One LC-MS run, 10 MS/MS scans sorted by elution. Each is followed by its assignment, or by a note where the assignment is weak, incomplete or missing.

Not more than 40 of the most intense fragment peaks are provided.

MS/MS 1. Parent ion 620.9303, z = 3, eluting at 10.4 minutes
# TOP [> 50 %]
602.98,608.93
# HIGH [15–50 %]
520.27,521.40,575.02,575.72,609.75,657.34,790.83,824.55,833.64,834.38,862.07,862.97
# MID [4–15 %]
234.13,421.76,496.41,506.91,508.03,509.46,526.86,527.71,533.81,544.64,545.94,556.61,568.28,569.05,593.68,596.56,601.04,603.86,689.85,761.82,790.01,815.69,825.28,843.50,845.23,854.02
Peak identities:
520.27,y(6)
657.34,y(7) +H
843.50,y(9) +GQ[Deamidated]
689.85,y(14)^2+
761.82,y(16)^2+ +SG
556.61,y(18)^3+ +SG
862.07,y(19)^2+ +G
602.98,b(13)^2+
815.69,b(18)^2+
Rank 1: HGSGSGHSSSHGQ[Deamidated]HGSGSGR, 0.80

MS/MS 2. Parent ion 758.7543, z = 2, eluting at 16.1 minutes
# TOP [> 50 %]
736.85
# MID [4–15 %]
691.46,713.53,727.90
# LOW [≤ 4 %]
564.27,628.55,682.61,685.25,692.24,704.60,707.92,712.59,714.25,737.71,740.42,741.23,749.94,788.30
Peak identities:
564.27,y(5)
Rank 1: TC[Carbamidomethyl]VADESHAGC[Carbamidomethyl]EK + an iron(III) ion in place of three protons (+52.911 Da) (site open), 0.40

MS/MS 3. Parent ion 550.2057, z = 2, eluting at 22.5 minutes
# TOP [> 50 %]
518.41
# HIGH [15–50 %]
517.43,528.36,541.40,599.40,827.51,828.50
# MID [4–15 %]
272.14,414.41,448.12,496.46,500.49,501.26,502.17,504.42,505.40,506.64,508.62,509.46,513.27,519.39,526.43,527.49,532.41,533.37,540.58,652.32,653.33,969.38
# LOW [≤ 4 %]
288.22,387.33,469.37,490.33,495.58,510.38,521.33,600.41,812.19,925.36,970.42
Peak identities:
288.22,y(2) +LR
387.33,y(3) +V
599.40,y(5) +PD
812.19,b(7)
925.36,b(8) +L
541.40,precursor-H2O^2+
600.41,y(5) iso1
Rank 1: M[Oxidation]QGDPDVLR with an iron(III) ion in place of three protons (+52.911 Da) (unlocalised), 0.40

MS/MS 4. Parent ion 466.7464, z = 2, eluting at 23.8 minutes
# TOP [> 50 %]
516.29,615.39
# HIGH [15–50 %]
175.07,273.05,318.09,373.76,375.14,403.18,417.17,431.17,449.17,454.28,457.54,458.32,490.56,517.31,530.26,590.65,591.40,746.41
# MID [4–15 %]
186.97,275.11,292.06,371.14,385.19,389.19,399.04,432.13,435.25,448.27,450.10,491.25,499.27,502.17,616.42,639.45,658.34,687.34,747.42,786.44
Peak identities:
275.11,y(2) +QK
403.18,y(3) +Q
516.29,y(4) +L
615.39,y(5) +V
746.41,y(6) +M
373.76,y(6)^2+
186.97,b(2) +N[Deamidated]A
318.09,b(3) +M
417.17,b(4) +V
530.26,b(5) +L
658.34,b(6) +Q
786.44,b(7) +Q
385.19,y(3)-H2O
499.27,y(4)-NH3
389.19,a(4)
502.17,a(5)
457.54,precursor-H2O^2+
517.31,y(4) iso1
616.42,y(5) iso1
747.42,y(6) iso1
Rank 1: N[Deamidated]AMVLQQK, 0.99
Chemical formula: C39H69N11O13S

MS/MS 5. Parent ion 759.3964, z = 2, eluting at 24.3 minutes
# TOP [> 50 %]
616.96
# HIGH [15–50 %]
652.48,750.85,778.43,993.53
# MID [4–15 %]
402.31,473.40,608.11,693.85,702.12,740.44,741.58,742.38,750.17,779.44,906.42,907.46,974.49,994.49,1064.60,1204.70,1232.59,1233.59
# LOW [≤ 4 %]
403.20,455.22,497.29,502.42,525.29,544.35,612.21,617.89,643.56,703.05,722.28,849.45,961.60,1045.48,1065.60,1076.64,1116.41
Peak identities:
402.31,y(4)
473.40,y(5) +A
544.35,y(6) +A
778.43,y(8) +PH
849.45,y(9) +A
906.42,y(10) +G
993.53,y(11) +S
1064.60,y(12) +A
1232.59,y(14) +PA
616.96,y(14)^2+
652.48,y(15)^2+ +A
702.12,y(16)^2+ +V
525.29,b(6)
612.21,b(7) +S
740.44,b(9) +GA
974.49,b(11) +PH
1045.48,b(12) +A
455.22,y(5)-H2O
722.28,b(9)-H2O
779.44,y(8) iso1
907.46,y(10) iso1
994.49,y(11) iso1
1065.60,y(12) iso1
1233.59,y(14) iso1
Rank 1: DVAPAASGAPHAAGGRL, 0.99
Chemical formula: C64H104N22O21

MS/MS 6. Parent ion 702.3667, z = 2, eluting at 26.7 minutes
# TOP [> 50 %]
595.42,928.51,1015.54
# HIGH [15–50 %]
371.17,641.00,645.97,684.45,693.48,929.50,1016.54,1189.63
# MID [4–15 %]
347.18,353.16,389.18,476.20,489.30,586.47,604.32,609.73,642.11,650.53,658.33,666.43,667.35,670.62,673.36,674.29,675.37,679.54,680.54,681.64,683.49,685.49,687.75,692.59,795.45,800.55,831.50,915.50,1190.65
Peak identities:
347.18,y(3) +SLK
489.30,y(5) +AA
604.32,y(6) +D
831.50,y(8) +NI
928.51,y(9) +P
1015.54,y(10) +S
1189.63,y(11) +C[Propionamide]
595.42,y(11)^2+
645.97,y(12)^2+ +T
389.18,b(3) +LTC[Propionamide]
476.20,b(4) +S
915.50,b(8)
371.17,b(3)-H2O
586.47,y(11)-H2O^2+ or y(6)-H2O
693.48,precursor-H2O^2+
929.50,y(9) iso1
1016.54,y(10) iso1
1190.65,y(11) iso1
Rank 1: LTC[Propionamide]SPNIDAASLK, 0.90
Chemical formula: C59H102N16O21S

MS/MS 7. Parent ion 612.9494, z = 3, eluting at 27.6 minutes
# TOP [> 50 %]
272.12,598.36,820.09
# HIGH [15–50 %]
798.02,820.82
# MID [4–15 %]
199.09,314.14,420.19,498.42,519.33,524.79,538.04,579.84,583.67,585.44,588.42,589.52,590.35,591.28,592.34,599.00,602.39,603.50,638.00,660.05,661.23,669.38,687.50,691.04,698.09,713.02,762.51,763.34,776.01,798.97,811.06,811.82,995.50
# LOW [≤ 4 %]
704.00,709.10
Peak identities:
420.19,y(4)
519.33,y(5) +V
590.35,y(6) +A
585.44,y(13)^2+
669.38,y(14)^2+ +D[Cation:Fe]
713.02,y(15)^2+ +S
820.09,y(17)^2+ +DV
199.09,b(2) +VV
314.14,b(3) +D
660.05,b(14)^2+
811.06,y(17)-H2O^2+
579.84,b(12)-H2O^2+
762.51,y(8) or y(16)^2+
591.28,y(6) iso1
Rank 1: VVDVSDPGGPVTAAVSTGR with an iron(III) ion in place of three protons (+52.911 Da); the site is not settled, 0.90

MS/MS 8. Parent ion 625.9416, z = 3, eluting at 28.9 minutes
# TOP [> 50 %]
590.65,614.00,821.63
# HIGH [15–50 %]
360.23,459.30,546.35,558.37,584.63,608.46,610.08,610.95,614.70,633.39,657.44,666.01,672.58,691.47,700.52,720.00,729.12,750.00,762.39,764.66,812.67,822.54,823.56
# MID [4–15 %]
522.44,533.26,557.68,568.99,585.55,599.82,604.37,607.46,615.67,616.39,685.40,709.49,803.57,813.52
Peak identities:
360.23,y(3) +QGR
459.30,y(4) +V
546.35,y(5) +S
633.39,y(6) +S
762.39,y(7) +E
672.58,y(13)^2+
729.12,y(14)^2+ +I
764.66,y(15)^2+ +A
821.63,y(16)^2+ +N
533.26,b(5)
522.44,b(10)^2+
557.68,b(11)^2+ +A
666.01,b(13)^2+ +ES
709.49,b(14)^2+ +S
616.39,y(6)-NH3
700.52,b(14)-H2O^2+
750.00,b(15)-H2O^2+
Rank 1: YANAIGSAELAESSVQGR with an iron(III) ion in place of three protons (+52.911 Da); the site is not settled, 0.90

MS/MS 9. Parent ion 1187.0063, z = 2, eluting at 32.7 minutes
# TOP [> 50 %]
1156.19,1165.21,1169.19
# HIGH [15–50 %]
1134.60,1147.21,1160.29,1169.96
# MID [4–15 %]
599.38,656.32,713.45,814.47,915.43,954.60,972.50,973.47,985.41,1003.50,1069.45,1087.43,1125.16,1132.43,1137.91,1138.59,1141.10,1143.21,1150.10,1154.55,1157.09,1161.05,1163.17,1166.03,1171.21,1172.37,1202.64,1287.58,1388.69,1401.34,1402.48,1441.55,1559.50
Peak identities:
599.38,y(5)
656.32,y(6) +G
713.45,y(7) +G
814.47,y(8) +T
972.50,y(10) +SA
1087.43,y(11) +D
1202.64,y(12) +D
1388.69,y(14) +AD
985.41,b(9)
1401.34,b(13)
1559.50,b(15) +SA
954.60,y(10)-H2O
1069.45,y(11)-H2O
1441.55,y(15)-H2O
973.47,y(10) iso1
1402.48,b(13) iso1
Rank 1: VAVEALYDAADDDSATGGPDLVR and an iron(III) ion in place of three protons (+52.911 Da), position not fixed by the fragments, 0.40

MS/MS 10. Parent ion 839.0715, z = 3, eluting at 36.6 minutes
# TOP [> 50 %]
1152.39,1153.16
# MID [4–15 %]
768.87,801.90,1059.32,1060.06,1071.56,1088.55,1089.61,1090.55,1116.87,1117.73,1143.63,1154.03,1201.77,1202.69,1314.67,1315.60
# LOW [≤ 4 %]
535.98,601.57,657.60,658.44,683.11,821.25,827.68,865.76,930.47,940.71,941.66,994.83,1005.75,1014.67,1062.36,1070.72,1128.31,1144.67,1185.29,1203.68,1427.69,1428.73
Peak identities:
1088.55,y(9)
601.57,y(10)^2+ +L
683.11,y(11)^2+ +Y
865.76,y(14)^2+ +HID
994.83,y(16)^2+ +EE
1059.32,y(17)^2+ +E
1116.87,y(18)^2+ +D
1152.39,y(19)^2+ +A
1314.67,b(11)
1427.69,b(12) +L
1005.75,b(17)^2+
1185.29,b(20)^2+ +LMD
1071.56,y(9)-NH3
1201.77,y(20)^2+ or y(10)
1089.61,y(9) iso1
1315.60,b(11) iso1
1428.73,b(12) iso1
Rank 1: IVADEEEHIDYLET[Dehydrated]QLELMDK, 0.50; or IVADEEEHIDYLE[Dehydrated]TQLELMDK, 0.15; or IVADEEEHIDYLETQLELMD[Dehydrated]K, 0.10; or IVADEEEHIDYLETQLE[Dehydrated]LMDK, 0.10

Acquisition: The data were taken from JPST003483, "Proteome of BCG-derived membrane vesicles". Taxonomy: Mycobacterium tuberculosis variant bovis BCG. Recorded for this sample: strain: BCG; material: membrane vesicles; extract: SDS-PAGE in-gel tryptic digest. Digestion enzyme: trypsin. The mass spectrometer was LTQ Orbitrap Velos Pro. Fragment tolerance: 0.5 m/z.